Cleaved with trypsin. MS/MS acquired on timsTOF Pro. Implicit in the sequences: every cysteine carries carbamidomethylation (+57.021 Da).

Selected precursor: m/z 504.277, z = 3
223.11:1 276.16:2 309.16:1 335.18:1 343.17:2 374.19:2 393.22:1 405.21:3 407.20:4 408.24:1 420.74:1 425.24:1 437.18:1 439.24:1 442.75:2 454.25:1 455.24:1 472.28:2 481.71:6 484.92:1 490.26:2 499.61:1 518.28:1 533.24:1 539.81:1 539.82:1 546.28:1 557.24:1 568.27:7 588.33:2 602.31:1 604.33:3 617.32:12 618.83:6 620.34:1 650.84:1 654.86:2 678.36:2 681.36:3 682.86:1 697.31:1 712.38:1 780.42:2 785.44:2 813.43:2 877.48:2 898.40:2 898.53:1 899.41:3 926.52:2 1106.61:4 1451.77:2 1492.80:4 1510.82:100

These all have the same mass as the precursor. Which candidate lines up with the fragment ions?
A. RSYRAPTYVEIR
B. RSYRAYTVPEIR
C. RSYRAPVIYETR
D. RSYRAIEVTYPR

Answer: C, RSYRAPVIYETR.

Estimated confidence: high
Peak annotations:
  1510.82 precursor
  617.32 b5-NH3
  568.27 y4
  1106.61 b9
  407.20 b3
  681.36 y5
  405.21 y3
  926.52 b8-NH3
  813.43 b7-NH3
  780.42 y6
  276.16 y2
  877.48 y7
  472.28 b8²⁺
  546.28 b4-NH3
  439.24 y7²⁺
  309.16 b5-NH3²⁺